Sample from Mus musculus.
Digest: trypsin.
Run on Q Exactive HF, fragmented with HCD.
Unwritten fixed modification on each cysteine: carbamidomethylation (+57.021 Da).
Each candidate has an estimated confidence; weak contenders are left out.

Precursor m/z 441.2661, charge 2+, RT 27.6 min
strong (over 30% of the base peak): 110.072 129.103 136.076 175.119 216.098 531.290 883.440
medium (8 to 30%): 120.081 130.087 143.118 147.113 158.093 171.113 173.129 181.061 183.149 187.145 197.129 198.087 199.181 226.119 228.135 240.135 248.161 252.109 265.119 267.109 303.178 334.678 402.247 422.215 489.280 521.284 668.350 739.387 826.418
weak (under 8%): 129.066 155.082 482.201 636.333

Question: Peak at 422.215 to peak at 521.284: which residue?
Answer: The difference is 99.069, which corresponds to valine (V), residue mass 99.068.

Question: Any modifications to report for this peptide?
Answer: Modifications to report: none.

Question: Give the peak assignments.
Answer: {"147.113": "y1", "248.161": "y2", "252.109": "b2", "422.215": "b4", "521.284": "b5", "129.103": "y1-H2O", "130.087": "y1-NH3", "110.072": "Imm-H"}

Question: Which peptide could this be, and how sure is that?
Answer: {"HNLGVLTK": "99%"}